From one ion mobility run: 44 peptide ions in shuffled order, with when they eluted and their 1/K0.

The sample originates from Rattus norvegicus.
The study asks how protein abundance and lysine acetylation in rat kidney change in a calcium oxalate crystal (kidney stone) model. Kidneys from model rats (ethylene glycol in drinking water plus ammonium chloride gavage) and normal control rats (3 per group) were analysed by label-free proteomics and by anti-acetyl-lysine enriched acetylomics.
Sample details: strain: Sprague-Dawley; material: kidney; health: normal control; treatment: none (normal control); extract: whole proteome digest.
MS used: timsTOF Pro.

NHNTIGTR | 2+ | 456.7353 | 6.4 min | 0.837
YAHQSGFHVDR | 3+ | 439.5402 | 9.2 min | 0.816
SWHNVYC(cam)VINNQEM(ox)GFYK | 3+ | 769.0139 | 54.8 min | 0.927
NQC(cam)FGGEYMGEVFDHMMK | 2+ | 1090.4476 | 73.4 min | 1.271
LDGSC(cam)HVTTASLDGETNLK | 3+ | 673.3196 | 31.2 min | 0.917
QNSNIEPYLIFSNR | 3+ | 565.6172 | 67.2 min | 0.873
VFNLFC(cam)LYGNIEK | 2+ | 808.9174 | 80.4 min | 1.089
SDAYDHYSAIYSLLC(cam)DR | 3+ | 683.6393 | 71.9 min | 0.859
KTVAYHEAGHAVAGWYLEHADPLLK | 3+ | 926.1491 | 51.7 min | 1.183
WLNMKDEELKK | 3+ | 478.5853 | 25.9 min | 0.777
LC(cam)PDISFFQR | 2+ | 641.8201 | 64.3 min | 0.949
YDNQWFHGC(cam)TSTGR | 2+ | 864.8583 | 29.9 min | 1.097
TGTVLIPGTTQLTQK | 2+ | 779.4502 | 50.3 min | 1.092
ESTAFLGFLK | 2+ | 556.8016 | 72.6 min | 0.897
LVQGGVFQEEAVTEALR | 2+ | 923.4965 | 65.2 min | 1.147
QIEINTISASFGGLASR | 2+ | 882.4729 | 71.9 min | 1.147
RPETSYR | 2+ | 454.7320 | 6.4 min | 0.841
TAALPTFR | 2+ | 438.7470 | 36.8 min | 0.789
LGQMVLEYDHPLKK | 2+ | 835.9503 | 38.5 min | 1.129
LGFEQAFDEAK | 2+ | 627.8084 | 51.2 min | 0.966
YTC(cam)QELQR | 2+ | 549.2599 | 12.0 min | 0.894
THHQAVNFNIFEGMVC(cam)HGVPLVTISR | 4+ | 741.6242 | 77.3 min | 1.000
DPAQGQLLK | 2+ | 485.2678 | 21.1 min | 0.847
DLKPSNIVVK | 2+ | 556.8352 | 27.6 min | 0.949
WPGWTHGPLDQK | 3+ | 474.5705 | 46.9 min | 0.787
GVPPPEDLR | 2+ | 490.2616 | 21.9 min | 0.844
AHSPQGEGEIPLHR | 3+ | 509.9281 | 14.6 min | 0.838
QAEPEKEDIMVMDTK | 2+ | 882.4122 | 31.4 min | 1.111
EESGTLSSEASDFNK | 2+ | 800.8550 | 26.2 min | 1.055
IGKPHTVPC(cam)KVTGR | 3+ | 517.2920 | 7.8 min | 0.860
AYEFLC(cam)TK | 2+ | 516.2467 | 37.9 min | 0.875
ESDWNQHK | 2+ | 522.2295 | 7.6 min | 0.866
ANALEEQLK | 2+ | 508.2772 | 23.7 min | 0.869
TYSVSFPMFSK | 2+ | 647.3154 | 68.2 min | 0.947
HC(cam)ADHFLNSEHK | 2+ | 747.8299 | 8.0 min | 1.027
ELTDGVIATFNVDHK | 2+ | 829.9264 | 55.1 min | 1.171
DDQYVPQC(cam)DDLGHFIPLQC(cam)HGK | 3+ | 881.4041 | 59.9 min | 1.012
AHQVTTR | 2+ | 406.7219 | 4.5 min | 0.777
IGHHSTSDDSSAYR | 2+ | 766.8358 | 6.5 min | 1.026
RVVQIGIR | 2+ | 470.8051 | 20.1 min | 0.869
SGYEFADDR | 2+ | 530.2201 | 20.6 min | 0.888
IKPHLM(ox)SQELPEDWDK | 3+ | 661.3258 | 34.5 min | 0.880
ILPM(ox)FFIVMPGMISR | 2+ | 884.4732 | 83.8 min | 1.095
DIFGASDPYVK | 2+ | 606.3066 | 51.6 min | 0.920